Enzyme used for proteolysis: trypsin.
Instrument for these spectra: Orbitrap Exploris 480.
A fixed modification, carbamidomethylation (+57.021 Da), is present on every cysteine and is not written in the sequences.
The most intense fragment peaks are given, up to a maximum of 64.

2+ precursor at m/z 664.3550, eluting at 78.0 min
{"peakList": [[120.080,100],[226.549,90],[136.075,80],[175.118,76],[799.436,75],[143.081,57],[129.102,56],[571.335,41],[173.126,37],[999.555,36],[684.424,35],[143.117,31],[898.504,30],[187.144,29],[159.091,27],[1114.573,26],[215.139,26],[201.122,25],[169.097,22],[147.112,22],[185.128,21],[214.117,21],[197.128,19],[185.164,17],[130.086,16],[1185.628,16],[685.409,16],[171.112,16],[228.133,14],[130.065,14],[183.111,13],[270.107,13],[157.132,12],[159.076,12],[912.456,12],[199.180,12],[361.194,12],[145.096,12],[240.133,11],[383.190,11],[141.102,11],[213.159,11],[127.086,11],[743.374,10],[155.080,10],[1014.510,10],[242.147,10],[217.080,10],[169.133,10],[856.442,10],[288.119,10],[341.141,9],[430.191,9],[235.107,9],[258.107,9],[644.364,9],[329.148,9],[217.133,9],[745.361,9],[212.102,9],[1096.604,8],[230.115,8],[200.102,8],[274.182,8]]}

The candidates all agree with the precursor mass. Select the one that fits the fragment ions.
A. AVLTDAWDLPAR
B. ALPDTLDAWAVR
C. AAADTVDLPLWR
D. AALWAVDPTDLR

C; AAADTVDLPLWR.

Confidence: 99%
Fragment ions: 143.081 b2, 159.091 immonium W, 175.118 y1, 214.117 b3, 258.107 internal-AAD, 270.107 internal-ADT-H2O, 288.119 internal-ADT, 329.148 b4, 361.194 y2, 430.191 b5, 571.335 y4, 684.424 y5, 799.436 y6, 898.504 y7, 999.555 y8, 1114.573 y9, 1185.628 y10